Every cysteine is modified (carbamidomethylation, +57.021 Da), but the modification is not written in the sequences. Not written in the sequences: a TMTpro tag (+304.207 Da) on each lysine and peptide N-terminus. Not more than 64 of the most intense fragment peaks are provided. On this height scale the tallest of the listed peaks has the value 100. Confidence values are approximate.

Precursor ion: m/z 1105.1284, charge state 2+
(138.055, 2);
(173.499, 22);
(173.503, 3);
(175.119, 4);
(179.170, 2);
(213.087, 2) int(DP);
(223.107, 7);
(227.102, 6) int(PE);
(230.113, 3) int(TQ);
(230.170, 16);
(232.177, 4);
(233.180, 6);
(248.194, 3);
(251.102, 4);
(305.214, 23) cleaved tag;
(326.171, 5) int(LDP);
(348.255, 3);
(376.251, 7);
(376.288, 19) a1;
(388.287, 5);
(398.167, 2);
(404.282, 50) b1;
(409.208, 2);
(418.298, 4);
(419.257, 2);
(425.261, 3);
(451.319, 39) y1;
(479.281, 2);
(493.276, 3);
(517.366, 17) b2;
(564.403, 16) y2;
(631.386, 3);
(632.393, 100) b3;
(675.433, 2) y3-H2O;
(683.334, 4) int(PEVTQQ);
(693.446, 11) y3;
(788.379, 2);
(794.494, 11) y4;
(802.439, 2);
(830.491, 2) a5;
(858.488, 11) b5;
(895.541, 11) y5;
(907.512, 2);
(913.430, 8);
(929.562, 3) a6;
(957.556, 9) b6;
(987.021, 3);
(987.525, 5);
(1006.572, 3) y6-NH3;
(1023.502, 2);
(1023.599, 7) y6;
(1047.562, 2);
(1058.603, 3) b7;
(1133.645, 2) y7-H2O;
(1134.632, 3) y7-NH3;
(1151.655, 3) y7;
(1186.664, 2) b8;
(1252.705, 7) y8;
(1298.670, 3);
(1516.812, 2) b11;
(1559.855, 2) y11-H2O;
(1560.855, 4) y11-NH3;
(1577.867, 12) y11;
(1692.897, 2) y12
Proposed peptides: {"VLDPEVTQQTTELK": 0.99}
PTMs: only the fixed ones
Formula: C85[13C]14H167N19[15N]4O32
Calculated monoisotopic mass: 2208.2499 Da
Precursor error: -3.4 ppm
Bond coverage: 12 of 13
Organism: Rattus norvegicus

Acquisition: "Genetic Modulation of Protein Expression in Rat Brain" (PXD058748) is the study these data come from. Derived from Rattus norvegicus. Sample conditions: material: whole brain. For digestion, trypsin was used. Instrument: Orbitrap Fusion; fragmentation: HCD.